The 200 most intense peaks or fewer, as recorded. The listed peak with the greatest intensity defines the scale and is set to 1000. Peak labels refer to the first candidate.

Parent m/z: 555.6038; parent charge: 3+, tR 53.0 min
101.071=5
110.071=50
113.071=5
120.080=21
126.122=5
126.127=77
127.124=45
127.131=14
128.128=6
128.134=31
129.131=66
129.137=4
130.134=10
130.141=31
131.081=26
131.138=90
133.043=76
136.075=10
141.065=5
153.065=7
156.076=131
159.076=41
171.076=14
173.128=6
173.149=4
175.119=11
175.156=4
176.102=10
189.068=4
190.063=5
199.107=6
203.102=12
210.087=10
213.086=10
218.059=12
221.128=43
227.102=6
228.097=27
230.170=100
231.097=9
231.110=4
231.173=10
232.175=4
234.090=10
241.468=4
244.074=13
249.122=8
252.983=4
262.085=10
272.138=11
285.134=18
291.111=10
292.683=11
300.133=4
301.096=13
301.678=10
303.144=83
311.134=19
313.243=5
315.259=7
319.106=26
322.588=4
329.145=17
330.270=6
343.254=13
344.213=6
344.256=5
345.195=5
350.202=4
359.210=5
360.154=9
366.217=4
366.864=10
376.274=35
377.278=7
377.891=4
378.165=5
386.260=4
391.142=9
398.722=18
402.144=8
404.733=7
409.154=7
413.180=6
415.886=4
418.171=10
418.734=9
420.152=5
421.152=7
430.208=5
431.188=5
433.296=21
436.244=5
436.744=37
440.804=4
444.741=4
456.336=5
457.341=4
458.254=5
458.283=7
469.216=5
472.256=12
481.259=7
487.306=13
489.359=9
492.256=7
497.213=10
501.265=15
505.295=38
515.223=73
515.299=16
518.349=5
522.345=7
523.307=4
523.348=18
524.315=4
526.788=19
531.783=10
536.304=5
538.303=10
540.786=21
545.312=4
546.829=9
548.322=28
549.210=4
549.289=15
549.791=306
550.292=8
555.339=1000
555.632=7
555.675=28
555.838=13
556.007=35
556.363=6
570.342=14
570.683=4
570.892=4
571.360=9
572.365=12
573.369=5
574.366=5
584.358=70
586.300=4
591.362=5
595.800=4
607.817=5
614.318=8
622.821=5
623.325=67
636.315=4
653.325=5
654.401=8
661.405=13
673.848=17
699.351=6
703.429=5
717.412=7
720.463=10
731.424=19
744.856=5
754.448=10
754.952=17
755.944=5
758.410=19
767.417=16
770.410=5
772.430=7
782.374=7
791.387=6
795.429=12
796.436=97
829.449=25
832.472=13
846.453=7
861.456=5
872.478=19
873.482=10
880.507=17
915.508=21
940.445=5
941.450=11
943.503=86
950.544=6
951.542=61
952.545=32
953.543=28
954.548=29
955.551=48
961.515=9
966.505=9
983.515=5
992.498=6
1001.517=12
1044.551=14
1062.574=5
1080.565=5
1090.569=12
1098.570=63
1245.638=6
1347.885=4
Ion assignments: 156.076 y_1 | 303.144 y_2 | 418.171 y_3 | 515.223 y_4 | 872.478 y_5 | 436.744 y_5++ | 1001.517 y_6 | 501.265 y_6++ | 1098.570 y_7 | 549.791 y_7++ | 1245.638 y_8 | 623.325 y_8++ | 673.848 y_9++ | 782.374 y_11++ | 159.076 b_2 | 319.106 b_3 | 420.152 b_4 | 285.134 y_2-H2O | 497.213 y_4-H2O | 983.515 y_6-H2O | 492.256 y_6-H2O++ | 1080.565 y_7-H2O | 540.786 y_7-H2O++ | 614.318 y_8-H2O++ | 744.856 y_10-H2O++ | 141.065 b_2-H2O | 301.096 b_3-H2O | 402.144 b_4-H2O | 549.210 b_5-H2O | 291.111 a_3 | 190.063 internal GC[Carbamidomethyl]-CO | 199.107 internal PE-CO | 213.086 internal PD | 218.059 internal GC[Carbamidomethyl] | 221.128 internal TF-CO | 227.102 internal PE | 231.110 internal TF-H2O | 234.090 internal C[Carbamidomethyl]T-CO | 244.074 internal C[Carbamidomethyl]T-H2O | 249.122 internal TF | 262.085 internal C[Carbamidomethyl]T | 360.154 internal PDF | 391.142 internal C[Carbamidomethyl]TF-H2O | 409.154 internal C[Carbamidomethyl]TF | 487.306 internal EK[TMT6plex] | 570.342 internal K[TMT6plex]PD | 584.358 internal PEK[TMT6plex] | 717.412 internal K[TMT6plex]PDF | 731.424 internal FPEK[TMT6plex] | 796.436 internal PEK[TMT6plex]PD | 943.503 internal PEK[TMT6plex]PDF | 110.071 imm H | 120.080 imm F | 133.043 imm C(cam) | 230.170 intact tag | 126.122 tag reporter | 126.127 tag reporter | 127.124 tag reporter | 127.131 tag reporter | 128.128 tag reporter | 128.134 tag reporter | 129.131 tag reporter | 129.137 tag reporter | 130.134 tag reporter | 130.141 tag reporter | 131.138 tag reporter | 231.173 intact tag 13C | 550.292 y_7++ 13C | 873.482 y_5 13C
Potential peptides: {"TGC[Carbamidomethyl]TFPEK[TMT6plex]PDFH": "99%"}
Elemental formula: C72[13C]4H110N17[15N]O22S
Matched intensity: 47%
Bond coverage: 11 of 11
Protein match: Adenosine kinase (ADK, A0ABI8A0C3)
Species: Felis catus
Observed mass: 1663.790 Da

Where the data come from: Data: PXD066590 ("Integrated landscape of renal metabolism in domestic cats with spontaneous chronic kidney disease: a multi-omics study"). Sample: Felis catus. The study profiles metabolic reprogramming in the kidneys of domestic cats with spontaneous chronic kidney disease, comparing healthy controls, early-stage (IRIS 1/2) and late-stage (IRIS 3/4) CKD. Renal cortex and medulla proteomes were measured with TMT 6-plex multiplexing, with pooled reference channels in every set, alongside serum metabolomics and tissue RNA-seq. The sample: material: kidney cortex. Enzyme used for proteolysis: trypsin. Instrument used: Orbitrap Fusion Lumos.